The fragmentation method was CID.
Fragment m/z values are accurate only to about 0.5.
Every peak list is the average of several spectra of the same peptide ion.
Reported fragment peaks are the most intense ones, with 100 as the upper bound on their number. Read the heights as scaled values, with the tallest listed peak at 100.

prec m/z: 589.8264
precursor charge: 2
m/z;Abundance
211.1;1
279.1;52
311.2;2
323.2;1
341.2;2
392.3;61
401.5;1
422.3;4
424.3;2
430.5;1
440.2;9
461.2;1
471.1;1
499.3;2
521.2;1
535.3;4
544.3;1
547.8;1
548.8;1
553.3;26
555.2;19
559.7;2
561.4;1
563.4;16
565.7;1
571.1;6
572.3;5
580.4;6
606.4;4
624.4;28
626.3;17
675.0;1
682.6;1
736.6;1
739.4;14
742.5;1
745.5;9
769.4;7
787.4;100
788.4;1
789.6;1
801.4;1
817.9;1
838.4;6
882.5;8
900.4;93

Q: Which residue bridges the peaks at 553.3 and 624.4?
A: Difference 71.1, in line with alanine (A) (residue mass 71.0).

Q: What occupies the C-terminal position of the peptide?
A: Y (tyrosine).

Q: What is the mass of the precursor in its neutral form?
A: With 1.00728 as the proton mass, (m/z − 1.00728) × 2 = 1177.638 Da.

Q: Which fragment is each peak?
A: 279.1 (y2), 392.3 (y3), 555.2 (y4), 626.3 (y5), 739.4 (y6), 838.4 (y7), 440.2 (b5), 553.3 (b6), 624.4 (b7), 787.4 (b8), 900.4 (b9), 422.3 (b5-H2O), 535.3 (b6-H2O), 606.4 (b7-H2O), 769.4 (b8-H2O), 882.5 (b9-H2O), 788.4 (b8 isotope)

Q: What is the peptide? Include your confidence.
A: GPSVVLAYLPY
Conf.: 0.99

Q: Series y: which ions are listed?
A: y2, y3, y4, y5, y6 and y7.

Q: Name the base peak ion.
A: Assignment for m/z 787.4: b8, i.e. the first 8 residues (GPSVVLAY), charge 1+.